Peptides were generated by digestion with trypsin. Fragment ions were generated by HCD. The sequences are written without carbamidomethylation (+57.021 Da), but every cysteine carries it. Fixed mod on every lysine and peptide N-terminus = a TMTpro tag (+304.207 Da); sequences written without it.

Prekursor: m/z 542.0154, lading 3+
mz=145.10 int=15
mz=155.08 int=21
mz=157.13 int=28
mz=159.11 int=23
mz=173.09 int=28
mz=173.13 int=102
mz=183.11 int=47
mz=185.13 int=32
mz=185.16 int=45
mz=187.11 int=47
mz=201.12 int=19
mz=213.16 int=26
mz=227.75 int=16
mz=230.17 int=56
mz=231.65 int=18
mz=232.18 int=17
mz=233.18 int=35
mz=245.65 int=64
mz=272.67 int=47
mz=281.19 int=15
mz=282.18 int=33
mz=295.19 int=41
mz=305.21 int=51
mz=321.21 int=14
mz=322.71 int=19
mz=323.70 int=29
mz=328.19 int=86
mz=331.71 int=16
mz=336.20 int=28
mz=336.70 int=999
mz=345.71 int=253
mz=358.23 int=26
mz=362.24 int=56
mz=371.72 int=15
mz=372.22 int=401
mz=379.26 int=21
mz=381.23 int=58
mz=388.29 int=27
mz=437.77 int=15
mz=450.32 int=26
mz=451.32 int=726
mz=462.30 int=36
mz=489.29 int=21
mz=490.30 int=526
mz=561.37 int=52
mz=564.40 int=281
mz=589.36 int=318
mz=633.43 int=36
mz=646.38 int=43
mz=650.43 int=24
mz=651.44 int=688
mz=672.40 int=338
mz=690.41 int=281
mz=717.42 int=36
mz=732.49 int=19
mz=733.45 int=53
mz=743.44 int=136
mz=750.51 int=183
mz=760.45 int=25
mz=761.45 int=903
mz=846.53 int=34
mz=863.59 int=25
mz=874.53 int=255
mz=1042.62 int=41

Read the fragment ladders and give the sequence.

Precursor neutral mass is 1623.024 Da (m/z 542.0154, charge state 3+).

y ions, from the C-terminus, starting at water plus a proton (19.018):
y1 451.32: +432.30 = K(+304.21)
y2 564.40: +113.08 = L/I
y3 651.44: +87.04 = S
y4 750.51: +99.07 = V
y5 863.59: +113.08 = L/I
The gap from the last y ion to the whole peptide (MH+) is 760.44, which corresponds to residues left unassigned

b fragments, read from the N-terminus, starting with one proton (1.007):
b1 362.24: +361.23 = G with the terminal +304.21
b2 490.30: +128.06 = Q
b3 589.36: +99.06 = V
b4 690.41: +101.05 = T
b5 761.45: +71.04 = A
b6 874.53: +113.08 = L/I

The sequence assigned to this spectrum is GQVTALVSLK, and its computed mass is 1623.022 Da. Caveat: nothing in these steps tells L from I.

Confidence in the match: 0.99
Ion assignments:
- 761.45: b_5
- 451.32: y_1
- 651.44: y_3
- 490.30: b_2
- 672.40: b_4-18
- 589.36: b_3
- 690.41: b_4
- 564.40: y_2
- 874.53: b_6
- 750.51: y_4
- 743.44: b_5-18
- 173.13: int. VT-28
- 362.24: b_1
- 733.45: a_5
- 561.37: a_3
- 305.21: tag ion
- 183.11: int. VT-18
- 187.11: int. VS
- 185.16: int. LV-28
- 1042.62: b_8-18
- 633.43: y_3-18
- 462.30: a_2
- 846.53: a_6
- 185.13: int. AL
- 157.13: int. AL-28
- 173.09: int. TA
- 213.16: int. LV
- 863.59: y_5
- 159.11: int. VS-28
- 155.08: int. TA-18
- 201.12: int. VT
- 732.49: y_4-18
- 145.10: int. TA-28